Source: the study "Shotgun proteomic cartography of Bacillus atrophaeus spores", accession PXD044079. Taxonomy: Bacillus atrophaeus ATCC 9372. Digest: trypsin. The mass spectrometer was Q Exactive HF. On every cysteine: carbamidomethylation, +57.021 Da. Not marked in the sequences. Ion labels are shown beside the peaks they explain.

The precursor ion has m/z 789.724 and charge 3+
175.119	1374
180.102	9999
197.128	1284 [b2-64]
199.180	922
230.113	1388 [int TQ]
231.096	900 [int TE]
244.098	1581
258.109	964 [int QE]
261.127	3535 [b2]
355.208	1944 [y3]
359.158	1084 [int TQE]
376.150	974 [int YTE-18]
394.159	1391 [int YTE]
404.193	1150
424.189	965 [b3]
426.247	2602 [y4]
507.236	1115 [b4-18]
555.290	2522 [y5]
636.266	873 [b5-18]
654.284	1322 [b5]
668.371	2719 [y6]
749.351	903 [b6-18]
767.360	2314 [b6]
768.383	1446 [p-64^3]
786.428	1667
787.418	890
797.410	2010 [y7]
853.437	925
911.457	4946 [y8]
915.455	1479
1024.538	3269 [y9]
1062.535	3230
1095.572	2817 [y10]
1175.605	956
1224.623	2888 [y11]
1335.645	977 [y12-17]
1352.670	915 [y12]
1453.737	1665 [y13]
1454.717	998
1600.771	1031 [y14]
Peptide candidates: {"LM(ox)YTEIFTQEALNEIEAHAK": "firm, 99%"}
Monoisotopic mass: 2366.1464 Da
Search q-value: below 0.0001
Source protein: FAD dependent acyl-CoA dehydrogenase (BATR1942_14330, A0ABN3ZFG1)
Protein positions: 526-545
Species: Bacillus atrophaeus
Neutral mass: 2366.150 Da